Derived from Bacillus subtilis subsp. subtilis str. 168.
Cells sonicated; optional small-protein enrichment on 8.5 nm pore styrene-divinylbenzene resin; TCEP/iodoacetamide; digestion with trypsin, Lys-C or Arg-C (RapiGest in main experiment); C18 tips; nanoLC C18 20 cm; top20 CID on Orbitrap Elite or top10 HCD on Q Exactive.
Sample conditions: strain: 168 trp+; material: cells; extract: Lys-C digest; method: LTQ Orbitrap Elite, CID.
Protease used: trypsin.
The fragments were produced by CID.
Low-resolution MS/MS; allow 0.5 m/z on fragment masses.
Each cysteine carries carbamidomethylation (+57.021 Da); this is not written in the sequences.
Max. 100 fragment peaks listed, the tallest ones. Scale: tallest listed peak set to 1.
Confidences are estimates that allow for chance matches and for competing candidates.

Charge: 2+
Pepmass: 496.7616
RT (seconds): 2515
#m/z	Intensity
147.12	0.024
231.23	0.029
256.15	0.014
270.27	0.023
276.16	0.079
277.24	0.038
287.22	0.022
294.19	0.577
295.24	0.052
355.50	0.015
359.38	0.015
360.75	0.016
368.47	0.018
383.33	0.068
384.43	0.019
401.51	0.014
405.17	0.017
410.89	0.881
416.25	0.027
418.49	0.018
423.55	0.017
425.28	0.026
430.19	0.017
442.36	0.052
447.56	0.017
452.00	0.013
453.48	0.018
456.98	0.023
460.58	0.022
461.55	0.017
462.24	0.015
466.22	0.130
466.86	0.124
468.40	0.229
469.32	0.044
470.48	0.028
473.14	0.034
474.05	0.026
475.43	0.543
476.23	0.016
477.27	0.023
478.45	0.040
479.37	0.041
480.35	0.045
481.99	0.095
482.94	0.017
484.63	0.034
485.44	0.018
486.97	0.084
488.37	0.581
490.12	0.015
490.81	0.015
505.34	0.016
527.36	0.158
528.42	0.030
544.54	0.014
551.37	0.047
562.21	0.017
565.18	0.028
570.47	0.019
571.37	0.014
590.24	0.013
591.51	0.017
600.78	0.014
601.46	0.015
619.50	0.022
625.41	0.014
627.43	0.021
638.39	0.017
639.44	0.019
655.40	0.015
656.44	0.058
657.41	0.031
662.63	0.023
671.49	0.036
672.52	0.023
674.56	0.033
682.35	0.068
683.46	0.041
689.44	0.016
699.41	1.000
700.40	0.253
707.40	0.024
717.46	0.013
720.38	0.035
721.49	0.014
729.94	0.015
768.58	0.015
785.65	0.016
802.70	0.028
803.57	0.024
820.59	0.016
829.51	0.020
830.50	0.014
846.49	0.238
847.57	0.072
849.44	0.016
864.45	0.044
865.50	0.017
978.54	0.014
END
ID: (carb)-EIRAGEFK
ID confidence: probable
PTMs: carbamylation on the N-terminus
Calculated monoisotopic mass: 991.5087 Da
Share of listed intensity explained: 47%
Bond coverage: 6 of 7
From protein: Uncharacterized protein YqzC (yqzC, O32023)
Residues: 131-138
Species: Bacillus subtilis
Measured neutral mass: 991.509 Da
Order taken from the database: G5-E6
Peak annotations:
  147.12 y_1
  294.19 y_2
  410.89 y_7++
  425.28 b_3-NH3
  442.36 b_3
  480.35 y_4
  551.37 y_5
  682.35 b_6-NH3
  699.41 b_6
  700.40 b_6 13C
  707.40 y_6
  846.49 b_7
  847.57 b_7 13C